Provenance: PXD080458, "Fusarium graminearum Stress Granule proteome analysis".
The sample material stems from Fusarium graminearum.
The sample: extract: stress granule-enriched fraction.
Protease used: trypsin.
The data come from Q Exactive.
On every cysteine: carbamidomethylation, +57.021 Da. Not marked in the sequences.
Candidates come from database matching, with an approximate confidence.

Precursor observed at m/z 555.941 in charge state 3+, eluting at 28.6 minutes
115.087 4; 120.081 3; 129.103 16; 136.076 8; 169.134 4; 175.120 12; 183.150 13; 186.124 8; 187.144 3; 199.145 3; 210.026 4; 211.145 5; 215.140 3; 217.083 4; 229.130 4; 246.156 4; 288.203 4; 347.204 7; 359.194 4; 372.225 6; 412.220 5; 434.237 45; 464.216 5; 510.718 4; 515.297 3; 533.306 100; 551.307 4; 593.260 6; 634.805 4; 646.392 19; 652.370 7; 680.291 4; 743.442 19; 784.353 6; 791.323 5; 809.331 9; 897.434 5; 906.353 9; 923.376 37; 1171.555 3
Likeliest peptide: GKYDESENPLVSTAR
Conf.: 98%
PTMs: none; Formula: C70H112N20O27; Monoisotopic mass: 1664.8006 Da; Intensity explained: 81%; Order not fixed by the main ion series: G1-K2, Y3-D4
Peak labels:
Y immonium 136.076
y1+ 175.120
PL-CO internal 183.150
b2+ 186.124
PL internal 211.145
ES internal 217.083
y2-NH3+ 229.130
y2+ 246.156
y3+ 347.204
VSTA internal 359.194
y7++ 372.225
y4+ 434.237
b4+ 464.216
b9++ 510.718
y5-H2O+ 515.297
y5+ 533.306
b5+ 593.260
y6+ 646.392
b6+ 680.291
y7+ 743.442
b7-H2O+ 791.323
b7+ 809.331
b8-NH3+ 906.353
b8+ 923.376